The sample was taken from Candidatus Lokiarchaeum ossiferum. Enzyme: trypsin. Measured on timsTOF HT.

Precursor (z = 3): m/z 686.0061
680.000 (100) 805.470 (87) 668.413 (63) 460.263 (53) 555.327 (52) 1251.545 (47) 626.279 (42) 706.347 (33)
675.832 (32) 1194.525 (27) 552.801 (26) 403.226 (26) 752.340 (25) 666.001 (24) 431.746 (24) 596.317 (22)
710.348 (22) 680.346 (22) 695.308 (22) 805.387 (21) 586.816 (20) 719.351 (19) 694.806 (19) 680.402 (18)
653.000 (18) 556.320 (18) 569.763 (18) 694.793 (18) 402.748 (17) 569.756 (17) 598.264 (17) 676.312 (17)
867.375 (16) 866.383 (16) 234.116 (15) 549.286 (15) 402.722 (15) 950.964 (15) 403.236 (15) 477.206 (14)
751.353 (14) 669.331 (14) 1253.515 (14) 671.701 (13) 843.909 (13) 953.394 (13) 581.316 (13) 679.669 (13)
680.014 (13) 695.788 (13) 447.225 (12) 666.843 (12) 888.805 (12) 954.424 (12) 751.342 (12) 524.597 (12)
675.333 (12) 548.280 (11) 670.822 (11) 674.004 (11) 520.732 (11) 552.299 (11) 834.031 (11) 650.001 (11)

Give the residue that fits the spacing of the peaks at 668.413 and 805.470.
The observed gap, 137.057, agrees with the residue mass of histidine (H), 137.059.

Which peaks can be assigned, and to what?
b7++ = 403.236 | b8++ = 431.746 | y4 = 447.225 | b9++ = 460.263 | y9++ = 477.206 | y10++ = 520.732 | y5 = 548.280 | b11++ = 552.299 | b5 = 555.327 | b12-H2O++ = 586.816 | y13++ = 626.279 | b6 = 668.413 | b13++ = 675.832 | p-H2O+++ = 680.000 | y14++ = 694.806 | y14++ M+1 = 695.308 | y7 = 706.347 | b14-H2O++ = 710.348 | b14++ = 719.351 | y15++ = 751.342 | b16++ = 805.387 | b7 = 805.470 | y8 = 866.383 | y9 = 953.394 | y12 = 1194.525 | y13 = 1251.545

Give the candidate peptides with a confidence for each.
RVLGQ(deam)LHGGPSSC(cam)SATGTNR (95%)

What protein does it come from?
Protease 1 (P15636, Achromobacter lyticus), residues 409 to 428.

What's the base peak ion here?
The annotation at m/z 680.000 is p-H2O+++, which stands for the whole peptide after loss of water.

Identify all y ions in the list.
y4, y5, y7, y8, y9, y10, y12, y13, y14 and y15.